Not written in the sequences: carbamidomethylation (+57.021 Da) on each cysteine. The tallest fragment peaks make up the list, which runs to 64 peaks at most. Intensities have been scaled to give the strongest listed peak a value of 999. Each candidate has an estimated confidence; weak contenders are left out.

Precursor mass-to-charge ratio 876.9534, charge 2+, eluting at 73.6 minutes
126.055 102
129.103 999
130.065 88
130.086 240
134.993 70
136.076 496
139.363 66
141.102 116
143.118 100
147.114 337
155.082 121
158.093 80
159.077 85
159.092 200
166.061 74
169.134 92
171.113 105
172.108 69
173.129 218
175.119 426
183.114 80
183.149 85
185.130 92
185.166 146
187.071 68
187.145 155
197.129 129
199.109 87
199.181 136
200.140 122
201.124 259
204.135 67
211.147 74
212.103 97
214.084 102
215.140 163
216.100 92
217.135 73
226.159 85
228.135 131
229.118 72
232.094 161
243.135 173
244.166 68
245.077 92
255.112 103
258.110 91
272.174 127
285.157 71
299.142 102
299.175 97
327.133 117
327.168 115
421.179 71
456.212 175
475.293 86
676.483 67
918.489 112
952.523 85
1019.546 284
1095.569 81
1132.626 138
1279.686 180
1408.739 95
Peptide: SGSLEFITNLSEEAKK (high, 90%)
Precursor mass error: -1.1 ppm
Share of listed intensity explained: 33%
Backbone bonds with an ion: 8 of 15
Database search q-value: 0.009
Peak annotations: y1-H2O at 129.103, y1 at 147.114, y9 at 1019.546, y1-NH3 at 130.086, y11 at 1279.686, b5-H2O at 456.212, b3 at 232.094, y10 at 1132.626, b4-H2O at 327.168, y8 at 918.489, b3-H2O at 214.084, y12 at 1408.739, y4 at 475.293

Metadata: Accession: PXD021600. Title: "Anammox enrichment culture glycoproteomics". Organisms in this study: Candidatus Kuenenia stuttgartensis and Candidatus Brocadia sapporoensis. Conditions of this sample: material: enrichment culture biomass. Protease: trypsin. The measurements used Q Exactive as the mass spectrometer and HCD for fragmentation.